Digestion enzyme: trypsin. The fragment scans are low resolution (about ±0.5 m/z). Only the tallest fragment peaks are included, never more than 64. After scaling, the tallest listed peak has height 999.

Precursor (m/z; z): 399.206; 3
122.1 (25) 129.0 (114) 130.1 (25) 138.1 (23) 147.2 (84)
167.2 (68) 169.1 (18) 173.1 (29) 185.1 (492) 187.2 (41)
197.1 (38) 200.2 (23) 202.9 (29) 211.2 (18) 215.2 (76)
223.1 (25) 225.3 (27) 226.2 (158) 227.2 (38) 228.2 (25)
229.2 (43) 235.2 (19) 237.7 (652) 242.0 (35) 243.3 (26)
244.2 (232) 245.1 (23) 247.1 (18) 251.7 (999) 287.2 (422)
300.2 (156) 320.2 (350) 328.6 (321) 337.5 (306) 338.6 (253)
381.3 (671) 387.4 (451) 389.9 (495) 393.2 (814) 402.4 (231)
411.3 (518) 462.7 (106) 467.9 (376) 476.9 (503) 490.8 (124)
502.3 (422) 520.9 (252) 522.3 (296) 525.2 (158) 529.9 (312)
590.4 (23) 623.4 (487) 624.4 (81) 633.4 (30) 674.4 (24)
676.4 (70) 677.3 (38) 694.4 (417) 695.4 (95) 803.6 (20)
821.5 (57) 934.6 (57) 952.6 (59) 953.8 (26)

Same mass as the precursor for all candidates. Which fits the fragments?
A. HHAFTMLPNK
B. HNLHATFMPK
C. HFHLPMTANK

B, peptide HNLHATFMPK. Match counts for b and y ions: 6 for A, 17 for B and 6 for C.

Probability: 0.99
Ions assigned:
mz,ion
147.2,y1+
244.2,y2+
522.3,y4+
623.4,y5+
694.4,y6+
529.9,y9++
502.3,b4+
251.7,b4++
287.2,b5++
674.4,b6+
337.5,b6++
821.5,b7+
411.3,b7++
952.6,b8+
476.9,b8++
525.2,b9++
129.0,y1-H2O+
226.2,y2-H2O+
676.4,y6-H2O+
520.9,y9-H2O++
402.4,b7-H2O++
467.9,b8-H2O++
393.2,precursor-H2O+++
624.4,y5+ 13C
695.4,y6+ 13C
953.8,b8+ 13C